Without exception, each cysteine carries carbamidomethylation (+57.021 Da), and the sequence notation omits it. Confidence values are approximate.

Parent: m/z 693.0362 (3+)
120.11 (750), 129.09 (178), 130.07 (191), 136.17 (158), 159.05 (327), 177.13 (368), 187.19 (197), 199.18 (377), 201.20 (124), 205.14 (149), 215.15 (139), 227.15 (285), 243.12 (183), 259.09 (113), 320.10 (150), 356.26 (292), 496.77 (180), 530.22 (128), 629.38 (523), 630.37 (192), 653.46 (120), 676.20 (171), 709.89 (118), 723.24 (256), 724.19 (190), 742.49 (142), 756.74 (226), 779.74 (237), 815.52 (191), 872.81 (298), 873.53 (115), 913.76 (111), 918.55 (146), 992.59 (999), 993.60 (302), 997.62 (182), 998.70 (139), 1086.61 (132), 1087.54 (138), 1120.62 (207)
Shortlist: {"DAFDALFDNAPEKLGVVKK": "probable"}
Modifications: none
Chemical formula: C95H149N23O29
Theoretical neutral mass: 2076.0892 Da
Precursor error: -1.1 ppm
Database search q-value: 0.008
Protein match: Calponin-homology (CH) domain-containing protein (A0A913WQX3)
Position in protein: 252-270
Protein's organism: Exaiptasia diaphana
Measured neutral mass: 2076.087 Da
Order taken from the database: D1-A2, D4-A5, F7-A10, P11-L14, G15-K19
Annotation: 120.11 -> immonium F, 129.09 -> y(1)-H2O, 130.07 -> y(1)-NH3, 159.05 -> a(2), 187.19 -> b(2), 356.26 -> y(3)-H2O, 530.22 -> y(5), 723.24 -> y(13)^2+, 779.74 -> y(14)^2+, 872.81 -> y(16)^2+, 997.62 -> y(9), 998.70 -> y(9) M+1

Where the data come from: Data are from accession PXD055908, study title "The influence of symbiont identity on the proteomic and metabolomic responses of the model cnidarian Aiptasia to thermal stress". The sample was sourced from Exaiptasia diaphana. Recorded for this sample: material: host tissue fraction (symbionts removed). The digesting enzyme was trypsin. Acquisition: HCD on Orbitrap Fusion Lumos. MS2 resolution: low (0.5 m/z tolerance).